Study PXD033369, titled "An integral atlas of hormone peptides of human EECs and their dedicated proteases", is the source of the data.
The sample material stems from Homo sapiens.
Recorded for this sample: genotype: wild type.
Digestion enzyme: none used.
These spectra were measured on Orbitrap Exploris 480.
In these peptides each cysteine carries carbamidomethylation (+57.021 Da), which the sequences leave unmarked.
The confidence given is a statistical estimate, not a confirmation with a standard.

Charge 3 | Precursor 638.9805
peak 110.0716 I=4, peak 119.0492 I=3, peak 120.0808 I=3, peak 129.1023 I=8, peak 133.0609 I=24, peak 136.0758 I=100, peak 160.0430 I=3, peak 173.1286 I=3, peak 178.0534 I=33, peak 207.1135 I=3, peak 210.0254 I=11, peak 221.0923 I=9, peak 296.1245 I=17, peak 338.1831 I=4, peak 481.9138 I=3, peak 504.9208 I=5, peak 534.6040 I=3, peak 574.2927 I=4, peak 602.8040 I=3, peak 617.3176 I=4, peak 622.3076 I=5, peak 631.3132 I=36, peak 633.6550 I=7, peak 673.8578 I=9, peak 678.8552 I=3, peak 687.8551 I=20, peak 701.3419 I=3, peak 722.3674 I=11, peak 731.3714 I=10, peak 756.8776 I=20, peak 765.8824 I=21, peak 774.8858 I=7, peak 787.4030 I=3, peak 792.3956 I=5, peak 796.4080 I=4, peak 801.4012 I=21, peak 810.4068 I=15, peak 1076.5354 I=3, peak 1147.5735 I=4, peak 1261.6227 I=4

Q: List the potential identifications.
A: SIHTKTTSGYAGGLSSAYGG
Estimated probability: 99%
Also possible: none in contention

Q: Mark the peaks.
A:
* 133.0609 = y2
* 296.1245 = y3
* 338.1831 = b3
* 1076.5354 = b10
* 1147.5735 = b11
* 574.2927 = b11^2+
* 602.8040 = b12^2+
* 1261.6227 = b13
* 631.3132 = b13^2+
* 687.8551 = b14^2+
* 731.3714 = b15^2+
* 774.8858 = b16^2+
* 810.4068 = b17^2+
* 622.3076 = b13-18^2+
* 678.8552 = b14-18^2+
* 722.3674 = b15-18^2+
* 765.8824 = b16-18^2+
* 801.4012 = b17-18^2+
* 173.1286 = a2
* 221.0923 = GY internal
* 110.0716 = immonium H
* 136.0758 = immonium Y

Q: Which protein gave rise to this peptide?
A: Keratin, type II cytoskeletal 8 (KRT8, P05787), residues 410 to 429.

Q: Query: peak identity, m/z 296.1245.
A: m/z 296.1245: y3, the last 3 residues (YGG), charge 1+.

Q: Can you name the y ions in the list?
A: y2 and y3.